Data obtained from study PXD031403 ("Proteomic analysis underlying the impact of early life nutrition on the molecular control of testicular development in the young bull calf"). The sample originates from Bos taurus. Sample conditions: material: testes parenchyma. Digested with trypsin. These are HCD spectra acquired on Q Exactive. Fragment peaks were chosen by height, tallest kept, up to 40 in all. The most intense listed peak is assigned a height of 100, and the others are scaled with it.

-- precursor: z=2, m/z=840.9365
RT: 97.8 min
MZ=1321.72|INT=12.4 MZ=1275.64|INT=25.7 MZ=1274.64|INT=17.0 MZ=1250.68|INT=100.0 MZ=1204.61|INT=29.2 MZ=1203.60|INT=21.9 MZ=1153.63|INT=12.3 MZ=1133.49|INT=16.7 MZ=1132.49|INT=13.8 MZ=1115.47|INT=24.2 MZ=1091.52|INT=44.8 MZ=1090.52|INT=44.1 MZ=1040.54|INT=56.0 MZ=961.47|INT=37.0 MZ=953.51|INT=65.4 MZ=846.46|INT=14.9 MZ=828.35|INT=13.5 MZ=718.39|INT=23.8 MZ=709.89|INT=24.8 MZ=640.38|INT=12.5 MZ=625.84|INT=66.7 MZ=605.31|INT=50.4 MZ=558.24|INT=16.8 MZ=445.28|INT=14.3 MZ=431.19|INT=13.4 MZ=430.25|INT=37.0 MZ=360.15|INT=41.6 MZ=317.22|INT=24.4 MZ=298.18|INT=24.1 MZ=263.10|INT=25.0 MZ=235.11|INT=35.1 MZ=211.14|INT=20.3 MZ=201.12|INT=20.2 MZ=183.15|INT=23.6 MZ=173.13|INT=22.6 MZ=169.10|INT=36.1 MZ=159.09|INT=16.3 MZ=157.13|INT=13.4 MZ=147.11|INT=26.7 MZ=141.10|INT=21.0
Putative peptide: DFPAPLSPESPLPWK, probability 0.99
Mass error: +1.5 ppm; Intensity explained: 62%; Order not shown by the fragments: D1-F2, P8-S10, P11-L12, P13-W14
Assigned peaks:
* 141.10 = int PA-CO
* 147.11 = y1
* 159.09 = immonium W
* 169.10 = int PA
* 173.13 = int LS-CO
* 183.15 = int PL-CO
* 201.12 = int LS
* 211.14 = int PL
* 235.11 = a2
* 263.10 = b2
* 298.18 = int PLS
* 360.15 = b3
* 430.25 = y3
* 431.19 = b4
* 625.84 = y11 2+
* 640.38 = y5
* 709.89 = y13 2+
* 953.51 = y8
* 1040.54 = y9
* 1153.63 = y10
* 1250.68 = y11
* 1321.72 = y12